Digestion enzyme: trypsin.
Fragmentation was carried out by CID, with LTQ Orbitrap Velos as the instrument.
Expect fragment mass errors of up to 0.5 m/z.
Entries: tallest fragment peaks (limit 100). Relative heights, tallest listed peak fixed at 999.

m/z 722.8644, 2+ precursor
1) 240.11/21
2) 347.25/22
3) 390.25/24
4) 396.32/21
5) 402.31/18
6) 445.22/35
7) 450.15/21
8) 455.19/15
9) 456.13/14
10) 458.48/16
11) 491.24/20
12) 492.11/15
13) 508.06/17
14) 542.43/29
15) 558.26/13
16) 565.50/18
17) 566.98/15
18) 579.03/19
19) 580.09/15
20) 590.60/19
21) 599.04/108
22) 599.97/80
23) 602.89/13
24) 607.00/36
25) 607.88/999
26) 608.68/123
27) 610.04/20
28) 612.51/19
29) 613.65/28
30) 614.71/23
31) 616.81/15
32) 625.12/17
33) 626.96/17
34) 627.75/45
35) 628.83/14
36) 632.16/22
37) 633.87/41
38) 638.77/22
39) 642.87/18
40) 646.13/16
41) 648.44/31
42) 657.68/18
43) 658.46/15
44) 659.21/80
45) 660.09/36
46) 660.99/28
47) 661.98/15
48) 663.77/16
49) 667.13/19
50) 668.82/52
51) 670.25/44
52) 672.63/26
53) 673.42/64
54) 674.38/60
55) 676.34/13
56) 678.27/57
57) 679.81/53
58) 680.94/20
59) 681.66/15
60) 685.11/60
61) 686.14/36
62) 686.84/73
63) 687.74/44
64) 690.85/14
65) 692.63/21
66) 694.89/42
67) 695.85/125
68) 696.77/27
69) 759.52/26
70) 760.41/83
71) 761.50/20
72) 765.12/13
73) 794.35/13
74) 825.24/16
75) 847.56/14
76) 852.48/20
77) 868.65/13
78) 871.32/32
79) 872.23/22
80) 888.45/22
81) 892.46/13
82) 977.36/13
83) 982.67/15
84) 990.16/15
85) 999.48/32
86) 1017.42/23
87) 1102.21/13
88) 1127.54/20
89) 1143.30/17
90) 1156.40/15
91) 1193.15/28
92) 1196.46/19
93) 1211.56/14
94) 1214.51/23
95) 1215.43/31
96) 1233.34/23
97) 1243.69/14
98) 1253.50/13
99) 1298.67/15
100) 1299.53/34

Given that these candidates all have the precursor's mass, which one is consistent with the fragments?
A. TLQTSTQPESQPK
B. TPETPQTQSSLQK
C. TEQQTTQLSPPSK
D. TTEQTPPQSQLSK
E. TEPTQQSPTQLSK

E, that is, TEPTQQSPTQLSK.

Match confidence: 0.99
Fragment annotation:
607.88 y11²⁺
599.04 y11-H2O²⁺
760.41 y7
673.42 y6
999.48 y9-NH3
1214.51 y11
888.45 y8
347.25 y3
761.50 y7 M+1